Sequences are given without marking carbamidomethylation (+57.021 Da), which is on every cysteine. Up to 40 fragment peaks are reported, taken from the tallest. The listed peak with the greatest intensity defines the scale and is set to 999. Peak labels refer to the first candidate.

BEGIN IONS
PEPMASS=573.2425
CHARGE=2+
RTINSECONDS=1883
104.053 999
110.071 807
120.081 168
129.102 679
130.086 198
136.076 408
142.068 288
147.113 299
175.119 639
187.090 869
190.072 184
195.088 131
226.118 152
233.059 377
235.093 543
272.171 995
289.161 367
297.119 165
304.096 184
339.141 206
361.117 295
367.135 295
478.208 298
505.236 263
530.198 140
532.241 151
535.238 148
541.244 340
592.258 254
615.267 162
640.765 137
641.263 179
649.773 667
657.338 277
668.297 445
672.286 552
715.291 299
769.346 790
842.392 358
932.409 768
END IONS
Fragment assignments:
  175.119 y1+ +R
  478.208 y4+ +GMD
  615.267 y5+ +H
  672.286 y6+ +G
  842.392 y8+ +GL
  233.059 b2+ +(fo)-M(ox)G
  304.096 b3+ +A
  361.117 b4+ +G
  297.119 b4-CH4SO+
  541.244 p-CH4SO++
  104.053 immonium M
  110.071 immonium H
Rank 1: (fo)-M(ox)GAGLGHGMDR (medium)

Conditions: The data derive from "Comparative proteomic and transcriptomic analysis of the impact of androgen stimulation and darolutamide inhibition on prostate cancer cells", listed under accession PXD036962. Species sampled: Homo sapiens. Experimental condition: strain: VCaP; material: prostate cancer cell line. The peptides come from proteins digested with trypsin. Acquisition details: instrument Q Exactive Plus, fragmentation HCD.